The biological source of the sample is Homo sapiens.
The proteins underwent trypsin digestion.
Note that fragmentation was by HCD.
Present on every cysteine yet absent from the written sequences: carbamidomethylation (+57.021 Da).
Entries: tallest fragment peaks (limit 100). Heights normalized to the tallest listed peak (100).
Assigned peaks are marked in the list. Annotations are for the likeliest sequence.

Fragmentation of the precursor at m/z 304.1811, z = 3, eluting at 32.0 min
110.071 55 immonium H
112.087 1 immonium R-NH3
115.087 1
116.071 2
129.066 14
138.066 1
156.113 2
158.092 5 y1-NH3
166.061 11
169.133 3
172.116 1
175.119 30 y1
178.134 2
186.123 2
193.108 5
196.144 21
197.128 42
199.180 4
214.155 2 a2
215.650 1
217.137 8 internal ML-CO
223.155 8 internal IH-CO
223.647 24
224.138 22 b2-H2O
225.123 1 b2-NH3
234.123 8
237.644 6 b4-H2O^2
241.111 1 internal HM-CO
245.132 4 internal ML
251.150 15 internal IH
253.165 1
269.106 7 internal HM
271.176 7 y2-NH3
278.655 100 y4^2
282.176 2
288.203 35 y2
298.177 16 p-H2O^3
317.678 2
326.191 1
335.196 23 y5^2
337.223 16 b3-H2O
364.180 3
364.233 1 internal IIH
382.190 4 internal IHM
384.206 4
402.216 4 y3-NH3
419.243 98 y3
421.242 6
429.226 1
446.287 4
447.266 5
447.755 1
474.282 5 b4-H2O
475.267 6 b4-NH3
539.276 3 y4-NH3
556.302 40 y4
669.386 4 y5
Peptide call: QIIHMLR [99%]
Modified residues: none | Calculated mass: 909.5218 Da | From protein: Ankyrin repeat domain-containing protein 54 (ANKRD54, Q6NXT1) | Location: 240-246 | Order not fixed by the main ion series: Q1-I2